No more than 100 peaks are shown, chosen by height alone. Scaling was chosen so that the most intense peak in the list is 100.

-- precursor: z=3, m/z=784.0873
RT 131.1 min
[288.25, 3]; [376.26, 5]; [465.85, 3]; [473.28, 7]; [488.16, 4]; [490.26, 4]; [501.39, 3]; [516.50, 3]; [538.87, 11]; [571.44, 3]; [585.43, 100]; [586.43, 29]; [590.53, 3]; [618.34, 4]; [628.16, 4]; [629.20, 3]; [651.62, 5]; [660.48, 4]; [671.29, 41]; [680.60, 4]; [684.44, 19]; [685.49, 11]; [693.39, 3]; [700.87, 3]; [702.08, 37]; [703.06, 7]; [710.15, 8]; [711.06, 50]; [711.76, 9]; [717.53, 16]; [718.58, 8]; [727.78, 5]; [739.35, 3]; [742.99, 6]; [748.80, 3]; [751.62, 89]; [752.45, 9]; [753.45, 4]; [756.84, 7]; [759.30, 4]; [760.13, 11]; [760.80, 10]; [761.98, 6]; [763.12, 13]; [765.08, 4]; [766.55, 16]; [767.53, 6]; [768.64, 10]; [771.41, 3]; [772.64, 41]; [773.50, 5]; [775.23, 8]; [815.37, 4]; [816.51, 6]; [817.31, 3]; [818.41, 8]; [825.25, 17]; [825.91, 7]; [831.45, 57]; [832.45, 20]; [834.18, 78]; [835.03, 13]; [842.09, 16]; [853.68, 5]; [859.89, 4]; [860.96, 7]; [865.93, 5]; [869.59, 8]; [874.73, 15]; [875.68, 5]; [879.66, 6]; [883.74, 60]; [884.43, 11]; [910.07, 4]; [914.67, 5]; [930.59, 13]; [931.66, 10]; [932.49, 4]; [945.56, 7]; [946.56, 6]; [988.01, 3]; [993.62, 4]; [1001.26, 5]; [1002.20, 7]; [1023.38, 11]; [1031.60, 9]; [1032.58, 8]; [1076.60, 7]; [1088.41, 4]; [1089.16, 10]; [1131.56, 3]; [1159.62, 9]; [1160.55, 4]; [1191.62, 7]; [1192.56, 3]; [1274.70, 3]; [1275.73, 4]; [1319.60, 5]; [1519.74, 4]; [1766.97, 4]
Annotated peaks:
ion	m/z
y2	288.25
y5	585.43
y6	684.44
y7	831.45
y8	930.59
y8²⁺	465.85
y9	1031.60
y9²⁺	516.50
y10	1159.62
y11	1274.70
b2	490.26
b4	618.34
b5	717.53
b7	945.56
b8	1076.60
b8²⁺	538.87
b9	1191.62
b10	1319.60
b10²⁺	660.48
b11²⁺	711.06
b13²⁺	834.18
b14²⁺	883.74
b11-H2O²⁺	702.08
b14-H2O²⁺	874.73
b12-H2O²⁺ or y13-H2O²⁺	751.62
y13²⁺ or b12²⁺	760.13
y5 isotope	586.43
y6 isotope	685.49
b5 isotope	718.58
y7 isotope	832.45
y8 isotope	931.66
y9 isotope	1032.58
y10 isotope	1160.55
b9 isotope	1192.56
Candidate: (tmt)-FIGAVNNMDQTVM(ox)VPSLLR
Match confidence: confident, 99%
Competing matches: none in contention
Modified residues: a TMT 6/10/11-plex tag on the N-terminus and oxidation on M13
Formula: C100[13C]4H173N26[15N]O30S2
Theoretical neutral mass: 2349.2388 Da
Bonds covered: 12 of 18
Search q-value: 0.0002
Taxon: Homo sapiens
Neutral mass: 2349.240 Da
Stretches of unproven order: F1-I2, G3-A4, P15-L17, L18-R19

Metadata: Origin (species): Homo sapiens. Conditions of this sample: fraction: 2. The proteins were cleaved with trypsin. The fragmentation method was CID, and the measurements were made on Orbitrap Fusion Lumos. Fragment masses are of low resolution, good to about 0.5 m/z.